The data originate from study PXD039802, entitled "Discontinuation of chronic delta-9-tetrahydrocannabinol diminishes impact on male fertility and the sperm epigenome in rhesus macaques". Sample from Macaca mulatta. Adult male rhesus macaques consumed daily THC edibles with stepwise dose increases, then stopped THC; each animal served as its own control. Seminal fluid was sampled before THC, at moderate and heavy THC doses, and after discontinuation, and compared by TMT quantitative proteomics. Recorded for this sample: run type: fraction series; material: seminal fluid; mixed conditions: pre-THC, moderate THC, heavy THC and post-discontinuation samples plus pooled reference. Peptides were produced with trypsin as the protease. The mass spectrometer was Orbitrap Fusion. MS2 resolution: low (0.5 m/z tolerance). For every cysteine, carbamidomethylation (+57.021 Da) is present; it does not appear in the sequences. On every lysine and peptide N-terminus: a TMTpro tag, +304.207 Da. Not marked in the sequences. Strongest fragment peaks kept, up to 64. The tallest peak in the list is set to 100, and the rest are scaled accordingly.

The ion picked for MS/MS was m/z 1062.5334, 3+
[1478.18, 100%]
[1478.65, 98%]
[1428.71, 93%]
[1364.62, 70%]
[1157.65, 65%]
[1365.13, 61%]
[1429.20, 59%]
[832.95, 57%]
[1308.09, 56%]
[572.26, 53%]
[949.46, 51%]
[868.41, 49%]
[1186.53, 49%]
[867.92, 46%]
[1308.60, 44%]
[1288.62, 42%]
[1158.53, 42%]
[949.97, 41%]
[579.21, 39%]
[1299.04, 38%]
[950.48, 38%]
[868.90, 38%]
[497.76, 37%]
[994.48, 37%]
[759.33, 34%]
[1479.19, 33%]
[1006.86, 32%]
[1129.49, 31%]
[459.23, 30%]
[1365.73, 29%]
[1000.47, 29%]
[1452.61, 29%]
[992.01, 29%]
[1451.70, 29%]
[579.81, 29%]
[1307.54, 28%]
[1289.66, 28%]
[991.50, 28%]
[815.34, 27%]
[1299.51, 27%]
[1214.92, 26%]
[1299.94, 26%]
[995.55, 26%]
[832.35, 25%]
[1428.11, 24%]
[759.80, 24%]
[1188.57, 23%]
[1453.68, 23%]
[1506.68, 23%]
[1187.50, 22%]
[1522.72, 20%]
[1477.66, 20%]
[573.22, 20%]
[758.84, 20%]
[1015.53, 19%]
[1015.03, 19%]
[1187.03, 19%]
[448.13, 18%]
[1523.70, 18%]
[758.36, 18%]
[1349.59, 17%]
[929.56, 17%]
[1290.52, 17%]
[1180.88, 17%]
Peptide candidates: {"HVGPEAVYPFDFAYTEENGSVLQVGR": "99%"}
Elemental formula: C139[13C]7H214N34[15N]2O44
Error: -0.2 ppm
Matched intensity: 51%
Bond coverage: 16 of 25
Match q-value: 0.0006
Precursor neutral mass: 3184.578 Da
Residues whose order the peaks leave open: H1-A6, P9-D11, S20-V21
Marked peaks:
  448.13 b6²⁺
  459.23 y4
  497.76 b7²⁺
  572.26 y5
  573.22 y5 13C
  579.21 b8²⁺
  758.36 y7
  758.84 b11²⁺
  815.34 y8
  832.35 b12²⁺
  868.41 b13²⁺
  929.56 y9
  949.46 b14²⁺
  994.48 b7
  995.55 b7 13C
  1000.47 b15²⁺
  1015.03 y18²⁺
  1129.49 b17²⁺
  1157.65 b8
  1158.53 b8 13C
  1186.53 b18²⁺
  1214.92 b19²⁺
  1288.62 y12
  1289.66 y12 13C
  1308.09 b21²⁺
  1364.62 b22²⁺
  1428.11 b23²⁺
  1451.70 y13
  1452.61 y13 13C
  1478.18 b24²⁺
  1506.68 b25²⁺
  1522.72 y14
  1523.70 y14 13C